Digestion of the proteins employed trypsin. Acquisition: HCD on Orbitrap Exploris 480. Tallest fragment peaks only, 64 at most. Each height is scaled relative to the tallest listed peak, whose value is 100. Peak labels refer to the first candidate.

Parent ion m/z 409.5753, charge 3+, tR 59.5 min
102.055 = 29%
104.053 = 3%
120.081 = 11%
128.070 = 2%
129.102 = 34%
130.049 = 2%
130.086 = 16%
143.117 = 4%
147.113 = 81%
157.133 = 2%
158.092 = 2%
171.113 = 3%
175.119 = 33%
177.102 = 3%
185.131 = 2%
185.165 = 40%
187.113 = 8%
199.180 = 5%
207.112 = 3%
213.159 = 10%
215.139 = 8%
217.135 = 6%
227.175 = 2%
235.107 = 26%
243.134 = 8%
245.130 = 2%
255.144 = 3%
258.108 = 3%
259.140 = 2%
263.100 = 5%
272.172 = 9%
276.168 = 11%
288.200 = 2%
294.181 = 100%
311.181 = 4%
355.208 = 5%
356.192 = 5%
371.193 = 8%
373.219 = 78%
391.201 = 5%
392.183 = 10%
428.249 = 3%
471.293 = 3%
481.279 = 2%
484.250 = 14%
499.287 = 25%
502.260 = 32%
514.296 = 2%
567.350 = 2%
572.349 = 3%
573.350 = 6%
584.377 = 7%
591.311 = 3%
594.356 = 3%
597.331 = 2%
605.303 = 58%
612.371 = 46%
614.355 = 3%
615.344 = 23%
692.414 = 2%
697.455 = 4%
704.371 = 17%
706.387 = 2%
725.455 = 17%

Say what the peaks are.
175.119 (y1) | 276.168 (y2) | 373.219 (y3) | 187.113 (y3 2+) | 502.260 (y4) | 615.344 (y5) | 428.249 (b4) | 499.287 (b5) | 612.371 (b6) | 725.455 (b7) | 158.092 (y1-NH3) | 259.140 (y2-NH3) | 355.208 (y3-H2O) | 356.192 (y3-NH3) | 484.250 (y4-H2O) | 597.331 (y5-H2O) | 481.279 (b5-H2O) | 594.356 (b6-H2O) | 471.293 (a5) | 584.377 (a6) | 697.455 (a7) | 258.108 (internal GEA) | 371.193 (internal LGEA) | 102.055 (imm E)

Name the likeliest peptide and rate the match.
KLGEALLEPTR (confident, 99%)